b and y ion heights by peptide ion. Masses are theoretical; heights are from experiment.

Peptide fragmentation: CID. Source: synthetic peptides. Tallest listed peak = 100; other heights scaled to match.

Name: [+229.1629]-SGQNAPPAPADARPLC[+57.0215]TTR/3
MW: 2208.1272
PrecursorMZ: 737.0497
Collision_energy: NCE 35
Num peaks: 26
317.202 1 b1
374.224 3 b2
452.245 1 y7 2+
487.764 100 y8 2+
502.282 3 b3
537.245 2 y4
545.277 1 y9 2+
616.325 10 b4
629.322 3 y11 2+
650.329 2 y5
664.841 6 y12 2+
687.362 22 b5
713.367 2 y13 2+
747.382 16 y6
761.893 14 y14 2+
784.415 2 b6
797.412 5 y15 2+
854.433 2 y16 2+
916.967 1 b16 2+
918.463 2 y17 2+
946.973 3 y18 2+
952.505 6 b8
967.491 1 b17 2+
974.520 4 y8
1018.015 5 b18 2+
1235.622 24 b11

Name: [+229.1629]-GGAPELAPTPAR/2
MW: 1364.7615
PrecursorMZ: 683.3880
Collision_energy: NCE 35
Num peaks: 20
287.192 10 b1
343.209 12 y3
344.213 31 b2
415.250 64 b3
427.740 2 y8 2+
444.257 2 y4
512.303 4 b4
541.309 32 y5
612.346 22 y6
641.346 90 b5
725.430 86 y7
754.430 46 b6
825.467 100 b7
854.473 4 y8
922.520 2 b8
951.526 99 y9
1022.563 11 y10
1023.567 40 b9
1079.584 13 y11
1191.657 15 b11

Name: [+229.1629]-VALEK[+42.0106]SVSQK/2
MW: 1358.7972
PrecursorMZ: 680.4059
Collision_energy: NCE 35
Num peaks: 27
274.656 5 y5 2+
275.171 12 y2
329.239 57 b1
359.708 9 y6 2+
362.203 58 y3
400.276 70 b2
406.758 35 b5 2+
424.230 3 y7 2+
450.274 19 b6 2+
461.272 17 y4
480.772 5 y8 2+
499.808 5 b7 2+
513.360 52 b3
516.290 10 y9 2+
543.324 24 b8 2+
548.304 30 y5
607.353 10 b9 2+
642.402 100 b4
718.409 41 y6
812.508 81 b5
847.452 20 y7
899.540 87 b6
960.536 42 y8
998.608 52 b7
1031.573 82 y9
1085.640 47 b8
1213.699 13 b9

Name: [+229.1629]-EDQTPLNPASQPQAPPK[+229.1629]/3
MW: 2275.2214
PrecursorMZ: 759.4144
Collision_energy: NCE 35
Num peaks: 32
285.694 9 y3 2+
359.213 1 b1
376.276 19 y1
385.242 3 y5 2+
433.768 74 y6 2+
473.328 10 y2
474.240 3 b2
497.798 4 y7 2+
541.314 4 y8 2+
570.381 100 y3
576.832 3 y9 2+
602.298 3 b3
625.359 21 y10 2+
641.418 22 y4
682.380 19 y11 2+
703.346 22 b4
738.922 49 y12 2+
769.477 3 y5
787.449 7 y13 2+
800.399 3 b5
837.972 1 y14 2+
866.530 76 y6
913.483 10 b6
959.515 3 y16 2+
994.588 3 y7
1027.526 46 b7
1081.620 1 y8
1195.616 6 b9
1282.648 4 b10
1363.753 25 y11
1410.706 32 b11
1706.855 3 b14

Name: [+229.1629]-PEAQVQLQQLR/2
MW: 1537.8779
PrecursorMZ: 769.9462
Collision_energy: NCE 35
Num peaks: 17
416.262 13 y3
456.266 60 b2
527.303 33 b3
544.320 27 y4
655.361 93 b4
657.404 47 y5
754.430 87 b5
785.463 27 y6
882.488 73 b6
884.531 47 y7
995.572 47 b7
1012.590 40 y8
1083.627 100 y9
1123.631 33 b8
1212.670 7 y10
1251.689 20 b9
1364.774 53 b10

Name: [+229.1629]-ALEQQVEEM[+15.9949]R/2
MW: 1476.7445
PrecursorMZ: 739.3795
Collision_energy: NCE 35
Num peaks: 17
301.207 13 b1
322.154 20 y2
414.291 15 b2
451.197 17 y3
543.334 39 b3
580.240 8 y4
671.393 16 b4
679.308 7 y5
799.451 19 b5
807.367 4 y6
898.520 38 b6
935.425 22 y7
1027.562 65 b7
1064.468 14 y8
1156.605 100 b8
1177.552 18 y9
1303.640 8 b9

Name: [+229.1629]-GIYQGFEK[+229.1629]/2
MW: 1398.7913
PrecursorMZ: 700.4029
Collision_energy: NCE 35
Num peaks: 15
287.192 37 b1
376.276 75 y1
400.276 63 b2
500.769 1 y6 2+
505.318 32 y2
557.311 2 y7 2+
563.339 58 b3
652.387 29 y3
709.408 74 y4
748.419 23 b5
837.467 40 y5
895.488 29 b6
1000.530 100 y6
1024.530 63 b7
1113.614 15 y7

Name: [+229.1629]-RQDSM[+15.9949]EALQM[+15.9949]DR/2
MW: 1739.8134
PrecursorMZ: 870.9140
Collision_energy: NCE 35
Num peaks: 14
386.271 6 b1
514.330 3 b2
532.256 3 b7 2+
629.357 100 b3
749.361 18 y6
783.858 18 b11 2+
863.424 9 b5
992.467 18 b6
1025.439 3 y8
1112.471 55 y9
1304.647 3 b9
1355.557 3 y11
1451.682 6 b10
1566.709 67 b11

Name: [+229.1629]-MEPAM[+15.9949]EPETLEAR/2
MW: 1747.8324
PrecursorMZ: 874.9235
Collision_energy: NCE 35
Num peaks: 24
246.156 3 y2
361.211 21 b1
375.199 1 y3
488.283 3 y4
490.253 100 b2
546.255 1 y9 2+
587.306 4 b3
589.330 26 y5
630.300 6 y11 2+
658.343 10 b4
718.373 1 y6
805.379 8 b5
815.426 65 y7
934.421 43 b6
944.468 8 y8
1091.504 4 y9
1160.516 13 b8
1162.541 4 y10
1259.594 78 y11
1261.564 4 b9
1374.648 5 b10
1388.636 14 y12
1503.691 22 b11
1574.728 9 b12

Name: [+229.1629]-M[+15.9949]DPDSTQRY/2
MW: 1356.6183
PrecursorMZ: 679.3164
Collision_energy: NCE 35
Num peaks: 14
338.182 24 y2
377.206 2 b1
466.241 2 y3
491.217 3 y8 2+
492.233 57 b2
567.289 5 y4
589.285 14 b3
654.321 58 y5
704.312 32 b4
791.344 1 b5
866.400 100 y7
892.392 1 b6
981.427 2 y8
1020.451 2 b7

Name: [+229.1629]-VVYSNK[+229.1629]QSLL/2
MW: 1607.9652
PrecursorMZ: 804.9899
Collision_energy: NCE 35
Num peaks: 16
329.239 23 b1
428.307 21 b2
575.355 16 b6 2+
591.370 14 b3
639.385 46 b7 2+
640.874 9 y9 2+
678.402 8 b4
682.901 67 b8 2+
739.443 100 b9 2+
792.445 5 b5
817.534 7 y5
931.577 7 y6
1018.609 17 y7
1149.703 4 b6
1181.673 34 y8
1280.741 27 y9